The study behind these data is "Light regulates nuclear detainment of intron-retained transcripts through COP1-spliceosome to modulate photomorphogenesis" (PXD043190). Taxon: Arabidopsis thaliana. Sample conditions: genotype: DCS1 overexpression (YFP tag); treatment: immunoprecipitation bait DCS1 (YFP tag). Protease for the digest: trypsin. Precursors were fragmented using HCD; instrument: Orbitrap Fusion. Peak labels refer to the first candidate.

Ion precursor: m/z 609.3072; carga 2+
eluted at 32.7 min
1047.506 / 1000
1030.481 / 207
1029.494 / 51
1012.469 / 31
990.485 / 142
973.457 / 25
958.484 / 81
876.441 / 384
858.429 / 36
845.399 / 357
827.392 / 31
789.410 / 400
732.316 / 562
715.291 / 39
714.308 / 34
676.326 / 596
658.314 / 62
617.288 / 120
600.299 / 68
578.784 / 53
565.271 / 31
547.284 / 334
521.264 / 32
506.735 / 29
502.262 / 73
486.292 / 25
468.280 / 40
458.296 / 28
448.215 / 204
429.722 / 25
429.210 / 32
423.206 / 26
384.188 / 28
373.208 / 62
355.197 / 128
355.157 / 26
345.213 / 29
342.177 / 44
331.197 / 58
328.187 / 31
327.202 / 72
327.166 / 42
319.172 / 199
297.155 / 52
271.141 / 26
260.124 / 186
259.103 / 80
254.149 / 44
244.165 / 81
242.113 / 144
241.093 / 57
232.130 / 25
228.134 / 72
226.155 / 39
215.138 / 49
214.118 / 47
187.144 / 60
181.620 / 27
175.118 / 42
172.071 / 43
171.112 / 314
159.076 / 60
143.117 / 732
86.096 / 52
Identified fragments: 175.118 = y1; 319.172 = y3; 448.215 = y4; 547.284 = y5; 676.326 = y6; 789.410 = y7; 876.441 = y8; 990.485 = y9; 1047.506 = y10; 171.112 = b2; 228.134 = b3; 342.177 = b4; 429.210 = b5; 658.314 = y6-18; 858.429 = y8-18; 429.722 = y8-18^2; 973.457 = y9-17; 1029.494 = y10-18; 1030.481 = y10-17; 143.117 = a2; 600.299 = precursor-18^2; 172.071 = GN internal; 241.093 = GNS-18 internal; 259.103 = GNS internal; 271.141 = VGN internal; 86.096 = L/I immonium
Candidate: AVGNSLEVEGSR, 99%
Modified residues: none
Formula: C49H84N16O20
Precursor mass error: -4.0 ppm
Explained intensity: 64%
Backbone bonds with an ion: 9 of 11
Protein: Protein DJ-1 homolog A (DJ1A, Q9FPF0)
Organism: Arabidopsis thaliana
Observed mass: 1216.600 Da
Peptide ends: one end was not made by the enzyme
Order taken from the database: A1-V2, G10-S11